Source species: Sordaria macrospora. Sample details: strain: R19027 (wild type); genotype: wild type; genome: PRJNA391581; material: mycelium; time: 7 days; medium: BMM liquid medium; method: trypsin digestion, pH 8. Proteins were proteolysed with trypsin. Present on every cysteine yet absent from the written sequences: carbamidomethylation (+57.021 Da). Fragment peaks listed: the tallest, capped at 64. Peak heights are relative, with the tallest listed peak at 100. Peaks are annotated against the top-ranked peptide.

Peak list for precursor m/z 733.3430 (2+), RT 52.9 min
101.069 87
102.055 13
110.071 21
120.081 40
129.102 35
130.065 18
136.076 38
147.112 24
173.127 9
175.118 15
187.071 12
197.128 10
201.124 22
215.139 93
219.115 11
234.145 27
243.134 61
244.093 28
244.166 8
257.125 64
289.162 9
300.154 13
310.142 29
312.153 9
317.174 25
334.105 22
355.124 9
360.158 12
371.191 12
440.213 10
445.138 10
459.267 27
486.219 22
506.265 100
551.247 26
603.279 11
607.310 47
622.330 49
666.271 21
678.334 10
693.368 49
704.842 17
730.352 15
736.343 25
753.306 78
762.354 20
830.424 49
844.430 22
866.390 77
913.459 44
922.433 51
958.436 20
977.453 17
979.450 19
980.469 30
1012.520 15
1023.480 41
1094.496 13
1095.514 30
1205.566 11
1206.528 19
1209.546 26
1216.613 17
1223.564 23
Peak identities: {"y4": 506.265, "b3": 257.125, "y7": 922.433, "y5": 607.310, "y8": 1023.480, "y1-H2O": 129.102, "y2": 310.142, "y9": 1209.546, "y6": 736.343, "y1": 147.112, "E immonium": 102.055, "int. PVM[Dioxidation]": 360.158}
Likeliest peptide: GAQWTWETPVM[Dioxidation]K (confidence 90%)
Modified residues: dioxidation on M11 | Chemical formula: C66H96N16O20S | Monoisotopic mass: 1464.6708 Da | Mass error: +0.5 ppm | Matched intensity: 26% | Backbone bonds with an ion: 8 of 11 | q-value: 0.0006 | Protein match: Mitochondrial import inner membrane translocase subunit TIM44 (SMACR_02949, A0A8S9A338) | Taxon: Sordaria macrospora | Observed mass: 1464.671 Da | Residues the ladder does not order: G1-Q3, P9-V10